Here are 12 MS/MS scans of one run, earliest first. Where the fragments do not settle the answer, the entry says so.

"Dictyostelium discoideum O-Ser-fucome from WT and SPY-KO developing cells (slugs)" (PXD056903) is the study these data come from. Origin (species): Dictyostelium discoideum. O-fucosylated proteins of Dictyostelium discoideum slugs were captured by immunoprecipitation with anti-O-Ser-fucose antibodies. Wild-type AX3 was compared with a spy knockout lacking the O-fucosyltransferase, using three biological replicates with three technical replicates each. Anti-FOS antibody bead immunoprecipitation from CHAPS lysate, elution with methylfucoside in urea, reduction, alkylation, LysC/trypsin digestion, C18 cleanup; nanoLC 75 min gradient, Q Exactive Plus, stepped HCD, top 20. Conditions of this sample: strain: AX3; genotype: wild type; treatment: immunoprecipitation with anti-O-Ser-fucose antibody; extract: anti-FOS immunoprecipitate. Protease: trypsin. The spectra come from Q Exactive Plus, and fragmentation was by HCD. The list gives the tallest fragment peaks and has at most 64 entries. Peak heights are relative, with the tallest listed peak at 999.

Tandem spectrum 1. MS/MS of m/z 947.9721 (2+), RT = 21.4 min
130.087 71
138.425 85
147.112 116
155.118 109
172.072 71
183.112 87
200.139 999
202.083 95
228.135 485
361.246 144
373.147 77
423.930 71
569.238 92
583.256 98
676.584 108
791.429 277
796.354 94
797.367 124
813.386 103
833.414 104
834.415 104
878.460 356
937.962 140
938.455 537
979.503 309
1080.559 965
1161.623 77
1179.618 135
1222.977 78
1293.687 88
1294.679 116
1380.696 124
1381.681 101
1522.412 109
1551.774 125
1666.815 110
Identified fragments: y1 147.112, y3 361.246, y7 791.429, y8 878.460, y9 979.503, y10 1080.559, y11 1179.618, y12 1293.687, y13 1380.696, y15 1551.774, y16++ 833.414, b2 228.135, b8 813.386, y1-NH3 130.087, y11-H2O 1161.623, b6-NH3 583.256, b8-NH3 796.354, a2 200.139, precursor-H2O++ 937.962, precursor-NH3++ 938.455, int(NG) 172.072, int(NS) 202.083, int(NGNS) 373.147, y12 13C 1294.679
Assignment: NINGNSNVTTSNTNTTIK with an M+2 precursor
Confidence in the match: 0.99

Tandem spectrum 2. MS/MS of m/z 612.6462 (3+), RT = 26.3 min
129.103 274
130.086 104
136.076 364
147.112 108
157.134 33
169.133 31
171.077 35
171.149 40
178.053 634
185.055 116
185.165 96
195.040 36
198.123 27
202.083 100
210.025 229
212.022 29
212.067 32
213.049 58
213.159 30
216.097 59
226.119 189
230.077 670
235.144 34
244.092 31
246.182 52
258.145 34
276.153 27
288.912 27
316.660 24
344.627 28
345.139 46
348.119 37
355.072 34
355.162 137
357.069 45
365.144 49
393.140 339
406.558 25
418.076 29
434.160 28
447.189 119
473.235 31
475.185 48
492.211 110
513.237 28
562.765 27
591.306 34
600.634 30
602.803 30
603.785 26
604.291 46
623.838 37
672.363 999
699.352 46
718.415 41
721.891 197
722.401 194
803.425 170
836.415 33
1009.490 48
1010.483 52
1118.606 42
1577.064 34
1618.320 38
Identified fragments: y1 147.112, y2 246.182, y6 718.415, y10 1118.606, y11++ 623.838, y12++ 672.363, y13++ 721.891, y14++ 803.425, b2 230.077, b3 393.140, b4 492.211, y1-H2O 129.103, y1-NH3 130.086, b2-H2O 212.067, b2-NH3 213.049, b4-NH3 475.185, a2 202.083, a3 365.144, int(PQ-CO) 198.123, int(TN) 216.097, int(PQ) 226.119, int(NE) 244.092, int(QES) 345.139, int(PQE) 355.162, int(KTNE) 473.235, Imm-Y 136.076
Assignment: DNYVPQESAIKTNEVK with an M+1 precursor
Confidence in the match: 0.99

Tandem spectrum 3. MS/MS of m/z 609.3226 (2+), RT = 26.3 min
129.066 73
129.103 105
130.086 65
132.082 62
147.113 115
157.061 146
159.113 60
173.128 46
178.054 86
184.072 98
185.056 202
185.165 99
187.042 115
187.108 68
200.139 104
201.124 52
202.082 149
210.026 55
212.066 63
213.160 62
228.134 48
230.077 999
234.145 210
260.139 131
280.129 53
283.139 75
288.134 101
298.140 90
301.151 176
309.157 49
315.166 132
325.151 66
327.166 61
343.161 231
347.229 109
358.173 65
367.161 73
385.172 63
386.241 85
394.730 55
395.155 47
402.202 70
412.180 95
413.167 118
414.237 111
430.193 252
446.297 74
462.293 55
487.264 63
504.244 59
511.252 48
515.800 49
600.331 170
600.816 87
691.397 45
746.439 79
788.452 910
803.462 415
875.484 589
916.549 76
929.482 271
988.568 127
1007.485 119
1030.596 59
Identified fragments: y1 147.113, y4 462.293, y6 691.397, y7 788.452, y7++ 394.730, y8 875.484, y9 988.568, b2 230.077, b3 343.161, b4 430.193, y1-H2O 129.103, y1-NH3 130.086, b2-H2O 212.066, b3-H2O 325.151, b4-H2O 412.180, b4-NH3 413.167, a2 202.082, a3 315.166, precursor-NH3++ 600.816, int(LS-CO) 173.128, int(LS) 201.124, int(PTQ-H2O) 309.157, int(PTQ) 327.166
Assignment: NN(deam)LSPTQTTLK
Confidence in the match: 0.65
Could also be: N(deam)NLSPTQTTLK (0.35)

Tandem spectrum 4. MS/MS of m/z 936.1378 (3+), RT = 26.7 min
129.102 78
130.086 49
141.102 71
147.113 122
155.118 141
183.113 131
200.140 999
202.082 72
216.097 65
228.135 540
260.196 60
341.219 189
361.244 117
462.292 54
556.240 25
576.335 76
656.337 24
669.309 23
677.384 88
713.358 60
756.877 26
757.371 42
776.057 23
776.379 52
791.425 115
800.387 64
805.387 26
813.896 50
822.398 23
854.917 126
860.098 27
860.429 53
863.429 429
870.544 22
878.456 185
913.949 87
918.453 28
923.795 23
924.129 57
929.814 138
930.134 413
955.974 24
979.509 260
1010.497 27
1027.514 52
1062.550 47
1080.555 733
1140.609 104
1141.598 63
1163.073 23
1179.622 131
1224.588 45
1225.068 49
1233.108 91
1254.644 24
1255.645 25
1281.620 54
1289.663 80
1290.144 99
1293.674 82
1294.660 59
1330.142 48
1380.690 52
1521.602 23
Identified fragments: y1 147.113, y2 260.196, y3 361.244, y4 462.292, y5 576.335, y6 677.384, y7 791.425, y8 878.456, y9 979.509, y10 1080.555, y11 1179.622, y12 1293.674, y13 1380.690, y15++ 776.379, y23++ 1233.108, y23+++ 822.398, y24+++ 860.098, b2 228.135, b3 341.219, b9 1027.514, b10 1140.609, b11 1254.644, b12++ 656.337, b13++ 713.358, b14++ 756.877, b15++ 813.896, b16++ 863.429, b17++ 913.949, b25++ 1330.142, y1-H2O 129.102, y1-NH3 130.086, y10-H2O 1062.550, y23-NH3++ 1224.588, b9-NH3 1010.497, b15-NH3++ 805.387, b16-NH3++ 854.917, b18-NH3++ 955.974, a2 200.140, precursor-NH3+++ 930.134, int(NS) 202.082, int(TN) 216.097, y24+++ 13C 860.429, b11 13C 1255.645
Assignment: NIINDTNKNINGNSNVTTSNTNTTIK with an M+1 precursor
Confidence in the match: 0.99

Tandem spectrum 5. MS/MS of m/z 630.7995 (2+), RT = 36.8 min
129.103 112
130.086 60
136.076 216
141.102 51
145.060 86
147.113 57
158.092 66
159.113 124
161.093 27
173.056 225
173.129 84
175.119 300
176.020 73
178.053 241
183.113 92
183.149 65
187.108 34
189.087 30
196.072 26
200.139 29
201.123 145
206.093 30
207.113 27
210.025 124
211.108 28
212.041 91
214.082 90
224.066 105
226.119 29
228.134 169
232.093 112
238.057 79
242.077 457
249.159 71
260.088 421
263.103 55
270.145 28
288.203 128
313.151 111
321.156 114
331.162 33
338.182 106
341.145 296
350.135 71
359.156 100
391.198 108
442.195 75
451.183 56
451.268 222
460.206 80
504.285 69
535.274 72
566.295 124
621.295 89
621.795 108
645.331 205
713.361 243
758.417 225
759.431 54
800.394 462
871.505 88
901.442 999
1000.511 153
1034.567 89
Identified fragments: y1 175.119, y2 338.182, y3 451.268, y4 566.295, y5 713.361, y6 800.394, y7 901.442, y8 1000.511, b2 173.056, b3 260.088, b4 359.156, b5 460.206, y1-NH3 158.092, y2-NH3 321.156, y9-H2O++ 535.274, b3-H2O 242.077, b4-H2O 341.145, b5-H2O 442.195, a2 145.060, a3 232.093, a4 331.162, precursor-H2O++ 621.295, int(SV-CO) 159.113, int(TS-CO) 161.093, int(VT-CO) 173.129, int(VT-H2O) 183.113, int(SV) 187.108, int(TS) 189.087, int(VT) 201.123, int(FD) 263.103, int(SFD) 350.135, int(TSFD) 451.183, Imm-Y 136.076, precursor-H2O++ 13C 621.795
Assignment: DGSVTSFDIYR with an M+1 precursor
Confidence in the match: 0.99

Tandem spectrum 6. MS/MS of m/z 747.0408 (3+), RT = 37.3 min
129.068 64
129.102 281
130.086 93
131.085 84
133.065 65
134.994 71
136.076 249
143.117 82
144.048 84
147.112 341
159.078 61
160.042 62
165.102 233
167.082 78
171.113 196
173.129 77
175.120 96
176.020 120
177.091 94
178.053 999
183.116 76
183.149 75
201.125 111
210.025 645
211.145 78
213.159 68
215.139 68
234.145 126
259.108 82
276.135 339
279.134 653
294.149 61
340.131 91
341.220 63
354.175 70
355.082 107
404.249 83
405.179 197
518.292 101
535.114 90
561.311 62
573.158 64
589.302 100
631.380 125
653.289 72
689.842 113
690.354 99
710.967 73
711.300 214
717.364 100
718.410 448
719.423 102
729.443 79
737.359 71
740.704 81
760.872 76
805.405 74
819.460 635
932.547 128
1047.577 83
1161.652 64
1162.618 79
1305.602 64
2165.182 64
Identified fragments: y1 147.112, y2 234.145, y4 404.249, y5 518.292, y6 631.380, y7 718.410, y8 819.460, y9 932.547, y10 1047.577, y15++ 760.872, b2 276.135, b3 405.179, b5 589.302, b6 717.364, y1-H2O 129.102, y1-NH3 130.086, b2-NH3 259.108, precursor-NH3+++ 740.704
Assignment: FQELAQGSTNNDLTSINGLSK with an M+2 precursor
Confidence in the match: 0.99

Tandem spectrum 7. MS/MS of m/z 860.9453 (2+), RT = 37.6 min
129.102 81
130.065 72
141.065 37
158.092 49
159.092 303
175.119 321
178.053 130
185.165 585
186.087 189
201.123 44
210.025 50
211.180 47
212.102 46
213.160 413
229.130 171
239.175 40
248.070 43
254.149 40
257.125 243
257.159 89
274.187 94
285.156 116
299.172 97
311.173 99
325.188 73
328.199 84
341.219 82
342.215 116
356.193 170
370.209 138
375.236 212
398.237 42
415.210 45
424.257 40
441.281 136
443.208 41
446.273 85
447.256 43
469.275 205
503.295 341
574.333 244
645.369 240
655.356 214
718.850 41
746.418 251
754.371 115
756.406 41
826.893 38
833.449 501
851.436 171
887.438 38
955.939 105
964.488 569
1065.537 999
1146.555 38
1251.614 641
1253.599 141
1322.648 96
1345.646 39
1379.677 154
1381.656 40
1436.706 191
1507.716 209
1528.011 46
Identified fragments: y1 175.119, y2 274.187, y3 375.236, y4 446.273, y5 503.295, y6 574.333, y7 645.369, y8 746.418, y9 833.449, y10 964.488, y11 1065.537, y12 1251.614, y13 1322.648, y14 1379.677, y15 1436.706, y15++ 718.850, y16++ 754.371, b2 213.160, b4 341.219, b5 398.237, b6 469.275, b7 655.356, b8 756.406, b9 887.438, b12 1146.555, b15 1345.646, y1-NH3 158.092, y2-NH3 257.159, a2 185.165, a6 441.281, precursor-H2O++ 851.436, int(AGG) 186.087, int(TV) 201.123, int(AGGA) 257.125, int(LAGG) 299.172, Imm-W 159.092
Assignment: VLAGGAWTMSTAAGATVR with an M+1 precursor
Confidence in the match: 0.99

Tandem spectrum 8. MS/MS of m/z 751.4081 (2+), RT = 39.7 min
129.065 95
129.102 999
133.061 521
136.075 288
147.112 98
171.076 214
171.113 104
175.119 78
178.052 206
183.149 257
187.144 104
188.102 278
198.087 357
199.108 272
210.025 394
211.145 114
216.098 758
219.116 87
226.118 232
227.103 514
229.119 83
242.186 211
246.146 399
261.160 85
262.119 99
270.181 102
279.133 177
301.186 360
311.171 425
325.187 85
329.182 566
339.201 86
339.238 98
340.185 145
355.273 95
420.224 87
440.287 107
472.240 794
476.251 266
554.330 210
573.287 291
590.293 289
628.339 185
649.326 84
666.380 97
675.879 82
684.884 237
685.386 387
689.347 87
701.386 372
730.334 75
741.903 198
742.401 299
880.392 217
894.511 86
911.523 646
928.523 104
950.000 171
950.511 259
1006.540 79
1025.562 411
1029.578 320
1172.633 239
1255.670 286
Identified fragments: y1 133.061, y2 246.146, y4 472.240, y5 573.287, y6 701.386, y8 911.523, y9 1025.562, y10 1172.633, b2 216.098, b3 329.182, b4 476.251, b5 590.293, b8 928.523, b9 1029.578, b11 1255.670, b11++ 628.339, b12++ 684.884, y2-NH3 229.119, b2-H2O 198.087, b3-H2O 311.171, b12-H2O++ 675.879, a2 188.102, a3 301.186, precursor-H2O++ 741.903, precursor-NH3++ 742.401, int(TP-CO) 171.113, int(PI-CO) 183.149, int(TP) 199.108, int(PI) 211.145, int(PE) 227.103, int(IK) 242.186, int(LF) 261.160, int(FN) 262.119, int(NPI) 325.187, int(PIK) 339.238, int(PEI) 340.185, int(PIKT) 440.287, int(PIKTPE) 666.380, b12++ 13C 685.386
Assignment: NTLFNPIKTPEIN with an M+1 precursor
Confidence in the match: 0.99

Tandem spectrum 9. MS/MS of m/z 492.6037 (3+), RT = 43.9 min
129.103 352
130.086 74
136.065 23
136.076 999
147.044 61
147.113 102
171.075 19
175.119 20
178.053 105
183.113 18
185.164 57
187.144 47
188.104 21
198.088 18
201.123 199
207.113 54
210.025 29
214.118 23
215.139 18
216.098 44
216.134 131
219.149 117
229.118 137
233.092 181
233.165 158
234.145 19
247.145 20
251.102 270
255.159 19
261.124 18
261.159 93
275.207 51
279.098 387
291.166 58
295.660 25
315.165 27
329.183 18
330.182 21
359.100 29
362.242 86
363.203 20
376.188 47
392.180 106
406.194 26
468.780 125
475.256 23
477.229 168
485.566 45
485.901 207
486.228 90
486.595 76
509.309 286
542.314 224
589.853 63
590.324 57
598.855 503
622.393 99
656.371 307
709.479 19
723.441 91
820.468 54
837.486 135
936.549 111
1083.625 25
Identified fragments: y1 147.113, y2 275.207, y3 362.242, y4 509.309, y4++ 255.159, y5 622.393, y6 723.441, y7 837.486, y8 936.549, y8++ 468.780, y9 1083.625, y9++ 542.314, y10++ 598.855, y11++ 656.371, b2 279.098, b3 392.180, y1-H2O 129.103, y1-NH3 130.086, y10-H2O++ 589.853, a2 251.102, precursor-NH3+++ 486.595, int(TL-CO) 187.144, int(NT-CO) 188.104, int(NT-H2O) 198.088, int(DL-CO) 201.123, int(VN) 214.118, int(TL) 215.139, int(NT) 216.098, int(SK) 216.134, int(FV-CO) 219.149, int(DL) 229.118, int(LF-CO) 233.165, int(FV) 247.145, int(LF) 261.159, int(VNT) 315.165, int(NTL) 329.183, int(FSK) 363.203, int(DLF) 376.188, int(DLFV) 475.256, Imm-Y 136.076
Assignment: YDLFVNTLFSKK with an M+1 precursor
Confidence in the match: 0.99

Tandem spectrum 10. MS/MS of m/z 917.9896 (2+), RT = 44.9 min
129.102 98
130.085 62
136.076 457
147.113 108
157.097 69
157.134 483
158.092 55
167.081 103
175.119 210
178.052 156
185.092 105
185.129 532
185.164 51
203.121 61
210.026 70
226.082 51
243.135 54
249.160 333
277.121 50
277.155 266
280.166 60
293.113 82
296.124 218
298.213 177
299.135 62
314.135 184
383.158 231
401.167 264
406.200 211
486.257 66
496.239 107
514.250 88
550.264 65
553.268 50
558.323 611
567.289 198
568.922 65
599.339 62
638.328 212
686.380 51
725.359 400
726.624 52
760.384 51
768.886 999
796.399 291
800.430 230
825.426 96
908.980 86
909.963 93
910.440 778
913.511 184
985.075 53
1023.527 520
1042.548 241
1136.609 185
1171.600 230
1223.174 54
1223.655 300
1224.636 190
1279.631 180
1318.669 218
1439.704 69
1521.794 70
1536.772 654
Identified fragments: y1 175.119, y5 567.289, y6 638.328, y7 725.359, y8 796.399, y9 910.440, y10 1023.527, y11 1136.609, y12 1223.655, y14 1439.704, y15 1536.772, y15++ 768.886, y16++ 825.426, b2 185.129, b3 298.213, y1-NH3 158.092, y5-NH3 550.264, y15-NH3++ 760.384, a2 157.134, precursor-NH3++ 908.980, int(PS-CO) 157.097, int(PS-H2O) 167.081, int(PS) 185.092, int(PSE-H2O) 296.124, int(PSE) 314.135, int(PSES) 401.167, int(PSESL) 514.250
Assignment: ALLPSESLLNASAGSTFR with an M+1 precursor
Confidence in the match: 0.99

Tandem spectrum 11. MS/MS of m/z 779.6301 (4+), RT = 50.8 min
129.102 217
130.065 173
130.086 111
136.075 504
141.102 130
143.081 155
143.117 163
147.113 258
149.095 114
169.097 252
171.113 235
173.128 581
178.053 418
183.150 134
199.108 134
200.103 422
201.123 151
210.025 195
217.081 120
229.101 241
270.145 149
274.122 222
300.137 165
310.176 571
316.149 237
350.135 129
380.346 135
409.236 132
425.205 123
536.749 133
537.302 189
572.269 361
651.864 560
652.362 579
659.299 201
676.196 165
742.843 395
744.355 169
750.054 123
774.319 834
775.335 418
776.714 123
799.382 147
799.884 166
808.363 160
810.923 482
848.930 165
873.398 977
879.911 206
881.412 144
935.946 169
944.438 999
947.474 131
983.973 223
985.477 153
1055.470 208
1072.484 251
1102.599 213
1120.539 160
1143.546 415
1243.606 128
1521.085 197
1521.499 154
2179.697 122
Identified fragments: y1 147.113, y2 310.176, y3 425.205, y4 572.269, y5 659.299, y6 774.319, y7 873.398, y8 944.438, y9 1072.484, y9++ 536.749, y10 1143.546, b2 143.081, b3 274.122, b18++ 935.946, b19++ 985.477, b22++ 1120.539, y1-H2O 129.102, y1-NH3 130.086, y9-NH3 1055.470, int(PA-CO) 141.102, int(AV-CO) 143.117, int(PA) 169.097, int(AV) 171.113, int(PT) 199.108, int(AQ) 200.103, int(ES) 217.081, int(MP) 229.101, int(APT) 270.145, int(AMP) 300.137, int(DSF) 350.135, int(PAPTAV) 537.302, Imm-Y 136.075
Assignment: AAMPAPTAVKESEESEEIVAQAVDSFDYK with an M+3 precursor
Confidence in the match: 0.90

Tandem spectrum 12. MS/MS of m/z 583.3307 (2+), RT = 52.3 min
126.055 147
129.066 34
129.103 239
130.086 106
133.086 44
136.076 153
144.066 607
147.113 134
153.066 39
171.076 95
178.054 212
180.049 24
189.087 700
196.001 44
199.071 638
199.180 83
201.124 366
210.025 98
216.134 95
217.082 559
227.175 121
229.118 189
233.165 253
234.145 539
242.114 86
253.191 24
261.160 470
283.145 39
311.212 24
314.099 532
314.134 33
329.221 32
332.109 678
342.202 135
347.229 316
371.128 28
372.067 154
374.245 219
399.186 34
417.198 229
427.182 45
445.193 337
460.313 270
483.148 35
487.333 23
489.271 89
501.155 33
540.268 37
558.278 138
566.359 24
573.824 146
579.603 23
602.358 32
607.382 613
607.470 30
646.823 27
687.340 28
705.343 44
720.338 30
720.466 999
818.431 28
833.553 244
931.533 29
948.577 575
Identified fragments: y1 147.113, y2 234.145, y3 347.229, y4 460.313, y5 607.382, y6 720.466, y7 833.553, y8 948.577, b2 217.082, b3 332.109, b4 445.193, b5 558.278, b6 705.343, b7 818.431, y1-H2O 129.103, y1-NH3 130.086, y2-H2O 216.134, y3-H2O 329.221, b2-H2O 199.071, b3-H2O 314.099, b4-H2O 427.182, b5-H2O 540.268, b6-H2O 687.340, a2 189.087, a4 417.198, precursor-H2O++ 573.824, int(IL-CO) 199.180, int(LS) 201.124, int(IL) 227.175, int(DI) 229.118, int(LF-CO) 233.165, int(LF) 261.160, int(DIL) 342.202, int(ILF) 374.245, int(DILF) 489.271
Assignment: DTDILFLLSK with an M+1 precursor
Confidence in the match: 0.99